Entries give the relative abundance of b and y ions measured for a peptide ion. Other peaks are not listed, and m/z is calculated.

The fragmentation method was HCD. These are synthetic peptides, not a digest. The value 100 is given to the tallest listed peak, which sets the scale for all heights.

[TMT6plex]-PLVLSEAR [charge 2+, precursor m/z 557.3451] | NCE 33
175.1190 (I=30) [y1]
246.1561 (I=100) [y2]
327.2230 (I=1) [b1]
375.1987 (I=1) [y3]
440.3070 (I=13) [b2]
462.2307 (I=3) [y4]
539.3754 (I=22) [b3]
575.3148 (I=8) [y5]
652.4595 (I=14) [b4]
674.3832 (I=6) [y6]
739.4915 (I=10) [b5]
787.4672 (I=4) [y7]
868.5341 (I=32) [b6]
939.5712 (I=7) [b7]

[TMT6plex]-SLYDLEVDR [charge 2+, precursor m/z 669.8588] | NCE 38
175.1190 (I=100) [y1]
290.1459 (I=5) [y2]
317.2022 (I=24) [b1]
389.2143 (I=18) [y3]
430.2863 (I=16) [b2]
518.2569 (I=3) [y4]
593.3496 (I=8) [b3]
631.3409 (I=35) [y5]
708.3766 (I=40) [b4]
746.3679 (I=3) [y6]
821.4606 (I=8) [b5]
909.4312 (I=2) [y7]
950.5032 (I=8) [b6]
1022.5153 (I=2) [y8]

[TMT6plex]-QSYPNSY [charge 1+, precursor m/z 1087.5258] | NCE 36
269.1132 (I=2) [y2]
358.2288 (I=23) [b1]
383.1561 (I=2) [y3]
445.2608 (I=100) [b2]
480.2089 (I=9) [y4]
608.3242 (I=45) [b3]
643.2722 (I=1) [y5]
705.3769 (I=2) [b4]
819.4199 (I=7) [b5]
906.4518 (I=2) [b6]

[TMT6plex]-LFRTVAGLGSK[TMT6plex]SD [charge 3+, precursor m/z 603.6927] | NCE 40
134.0448 (I=4) [y1]
221.0768 (I=13) [y2]
323.7155 (I=27) [b3²⁺]
343.2543 (I=32) [b1]
374.2394 (I=10) [b4²⁺]
423.7736 (I=8) [b5²⁺]
459.2921 (I=12) [b6²⁺]
487.8029 (I=27) [b7²⁺]
490.3227 (I=24) [b2]
544.3449 (I=17) [b8²⁺]
572.8557 (I=12) [b9²⁺]
578.3347 (I=20) [y3]
616.3716 (I=12) [b10²⁺]
665.3668 (I=27) [y4]
722.3882 (I=100) [y5]
733.9119 (I=12) [y12²⁺]
835.4723 (I=18) [y6]
892.4937 (I=39) [y7]
917.5770 (I=5) [b6]
963.5308 (I=33) [y8]
974.5984 (I=13) [b7]
1062.5992 (I=10) [y9]
1144.7040 (I=6) [b9]
1163.6470 (I=10) [y10]
1231.7361 (I=8) [b10]

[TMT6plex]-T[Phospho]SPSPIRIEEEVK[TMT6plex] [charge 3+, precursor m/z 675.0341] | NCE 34
376.2757 (I=73) [y1]
411.1842 (I=68) [b1]
475.3441 (I=44) [y2]
498.2162 (I=15) [b2]
524.7731 (I=20) [b7²⁺]
566.3322 (I=13) [y7²⁺]
581.3152 (I=7) [b8²⁺]
595.2690 (I=2) [b3]
604.3867 (I=35) [y3]
622.8742 (I=3) [y8²⁺]
645.8364 (I=19) [b9²⁺]
671.4006 (I=38) [y9²⁺]
682.3010 (I=20) [b4]
710.3577 (I=8) [b10²⁺]
714.9166 (I=15) [y10²⁺]
733.4293 (I=39) [y4]
763.4430 (I=95) [y11²⁺]
774.8790 (I=9) [b11²⁺]
806.9590 (I=100) [y12²⁺]
824.4133 (I=4) [b12²⁺]
862.4719 (I=22) [y5]
892.4379 (I=3) [b6]
975.5560 (I=16) [y6]

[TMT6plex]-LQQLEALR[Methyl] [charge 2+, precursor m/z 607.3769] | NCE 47
189.1346 (I=100) [y1]
302.2187 (I=5) [y2]
343.2543 (I=32) [b1]
373.2558 (I=19) [y3]
471.3128 (I=37) [b2]
502.2984 (I=5) [y4]
599.3714 (I=56) [b3]
615.3824 (I=5) [y5]
712.4555 (I=21) [b4]
743.4410 (I=3) [y6]
841.4981 (I=35) [b5]
871.4996 (I=6) [y7]
912.5352 (I=8) [b6]

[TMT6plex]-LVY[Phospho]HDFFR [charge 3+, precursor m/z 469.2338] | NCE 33
175.1190 (I=29) [y1]
322.1874 (I=18) [y2]
343.2543 (I=31) [b1]
361.1745 (I=32) [y5²⁺]
411.7093 (I=49) [b4²⁺]
442.3227 (I=69) [b2]
482.6893 (I=14) [y6²⁺]
532.2235 (I=16) [y7²⁺]
542.7570 (I=14) [b6²⁺]
584.2827 (I=100) [y4]
616.2911 (I=5) [b7²⁺]
685.3524 (I=36) [b3]
721.3416 (I=17) [y5]
964.3713 (I=6) [y6]
1063.4397 (I=3) [y7]

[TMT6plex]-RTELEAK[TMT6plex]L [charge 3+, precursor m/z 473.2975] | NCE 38
132.1019 (I=17) [y1]
193.6393 (I=14) [b1²⁺]
244.1631 (I=9) [b2²⁺]
308.6844 (I=83) [b3²⁺]
365.2265 (I=16) [b4²⁺]
386.2713 (I=19) [b1]
429.7478 (I=67) [b5²⁺]
465.2663 (I=22) [b6²⁺]
487.3190 (I=17) [b2]
489.3598 (I=77) [y2]
560.3969 (I=100) [y3]
616.3616 (I=13) [b3]
643.8953 (I=6) [b7²⁺]
689.4395 (I=56) [y4]
729.4457 (I=6) [b4]
802.5236 (I=20) [y5]
858.4882 (I=22) [b5]
929.5254 (I=17) [b6]
931.5662 (I=8) [y6]

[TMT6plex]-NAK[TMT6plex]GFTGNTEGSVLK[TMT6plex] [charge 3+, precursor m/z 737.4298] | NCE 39
344.2131 (I=29) [b1]
376.2757 (I=100) [y1]
386.7577 (I=12) [b3²⁺]
415.2684 (I=21) [b4²⁺]
488.8026 (I=20) [b5²⁺]
489.3598 (I=60) [y2]
539.3265 (I=16) [b6²⁺]
567.8372 (I=12) [b7²⁺]
588.4282 (I=15) [y3]
624.8587 (I=47) [b8²⁺]
675.3825 (I=12) [b9²⁺]
732.4817 (I=41) [y5]
739.9038 (I=18) [b10²⁺]
768.4146 (I=16) [b11²⁺]
772.5081 (I=6) [b3]
811.9305 (I=23) [b12²⁺]
829.5296 (I=3) [b4]
861.5243 (I=15) [y6]
898.5195 (I=2) [y13²⁺]
918.0068 (I=3) [b14²⁺]
934.0381 (I=3) [y14²⁺]
962.5720 (I=8) [y7]
976.5980 (I=4) [b5]
1076.6149 (I=2) [y8]
1077.6458 (I=2) [b6]
1133.6364 (I=5) [y9]
1134.6671 (I=4) [b7]
1234.6841 (I=3) [y10]
1248.7101 (I=4) [b8]
1438.7739 (I=4) [y12]

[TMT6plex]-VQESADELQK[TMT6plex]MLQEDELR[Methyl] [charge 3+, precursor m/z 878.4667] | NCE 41
189.1346 (I=100) [y1]
302.2187 (I=87) [y2]
329.2386 (I=73) [b1]
431.2613 (I=81) [y3]
457.2972 (I=43) [b2]
546.2882 (I=19) [y4]
586.3398 (I=30) [b3]
673.3718 (I=19) [b4]
675.3308 (I=6) [y5]
702.8895 (I=5) [y9²⁺]
744.4089 (I=10) [b5]
766.9188 (I=3) [y10²⁺]
793.9431 (I=17) [b10²⁺]
803.3893 (I=11) [y6]
823.4609 (I=5) [y11²⁺]
859.4359 (I=55) [b6]
887.9822 (I=4) [y12²⁺]
916.0054 (I=4) [b12²⁺]
916.4734 (I=20) [y7]
981.0142 (I=3) [y14²⁺]
988.4785 (I=27) [b7]
1047.5139 (I=12) [y8]
1101.5625 (I=9) [b8]
1102.0695 (I=3) [b15²⁺]
1229.6211 (I=11) [b9]

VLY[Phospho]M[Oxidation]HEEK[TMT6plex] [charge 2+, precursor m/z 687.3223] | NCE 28
213.1598 (I=8) [b2]
376.2757 (I=23) [y1]
386.2136 (I=10) [y4²⁺]
456.1894 (I=30) [b3]
459.7313 (I=14) [y5²⁺]
505.3183 (I=38) [y2]
581.2461 (I=100) [y6²⁺]
603.2248 (I=18) [b4]
634.3609 (I=40) [y3]
637.7881 (I=41) [y7²⁺]
740.2838 (I=15) [b5]
771.4199 (I=49) [y4]
869.3263 (I=18) [b6]
918.4553 (I=12) [y5]
1161.4849 (I=9) [y6]